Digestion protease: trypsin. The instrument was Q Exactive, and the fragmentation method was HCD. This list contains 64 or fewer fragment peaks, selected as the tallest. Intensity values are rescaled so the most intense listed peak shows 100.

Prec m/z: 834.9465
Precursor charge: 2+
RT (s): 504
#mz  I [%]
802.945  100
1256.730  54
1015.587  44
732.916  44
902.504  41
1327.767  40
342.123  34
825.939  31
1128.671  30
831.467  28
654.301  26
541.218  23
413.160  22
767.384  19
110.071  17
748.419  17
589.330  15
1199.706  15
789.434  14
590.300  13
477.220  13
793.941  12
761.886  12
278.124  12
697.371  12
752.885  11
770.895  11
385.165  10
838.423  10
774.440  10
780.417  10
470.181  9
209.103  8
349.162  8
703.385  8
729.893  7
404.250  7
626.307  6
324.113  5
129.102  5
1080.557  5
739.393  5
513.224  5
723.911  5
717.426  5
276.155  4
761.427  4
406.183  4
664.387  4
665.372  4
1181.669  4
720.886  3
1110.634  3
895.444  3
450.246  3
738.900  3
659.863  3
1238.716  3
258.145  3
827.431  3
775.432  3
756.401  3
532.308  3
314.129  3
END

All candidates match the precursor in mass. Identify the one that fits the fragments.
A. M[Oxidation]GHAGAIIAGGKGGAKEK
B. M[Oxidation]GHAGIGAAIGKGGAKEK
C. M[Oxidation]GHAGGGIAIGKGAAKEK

(A)

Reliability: 0.99
Peak annotations: imm(H) at 110.071, y1-H2O at 129.102, internal HA at 209.103, y2-H2O at 258.145, y2 at 276.155, b3-CH4SO at 278.124, a3 at 314.129, b3-H2O at 324.113, b3 at 342.123, b4-CH4SO at 349.162, a4 at 385.165, y3 at 404.250, b5-CH4SO at 406.183, b4 at 413.160, b5 at 470.181, b6-CH4SO at 477.220, a6 at 513.224, y5 at 532.308, b6 at 541.218, y6 at 589.330, b7-CH4SO at 590.300, a7 at 626.307, b7 at 654.301, y15 2+ at 664.387, b16 2+ at 697.371, b8-CH4SO at 703.385, y7 at 717.426, y16-H2O 2+ at 723.911, y16 2+ at 732.916, a8 at 739.393, b17-H2O 2+ at 752.885, y17 2+ at 761.427, b17 2+ at 761.886, b8 at 767.384, y8 at 774.440, p-CH4SO 2+ at 802.945, p-H2O 2+ at 825.939, y9 at 831.467, b9 at 838.423, b10 at 895.444, y10 at 902.504, y11 at 1015.587, b12 at 1080.557, y12 at 1128.671, y13 at 1199.706, y14-H2O at 1238.716, y14 at 1256.730, y15 at 1327.767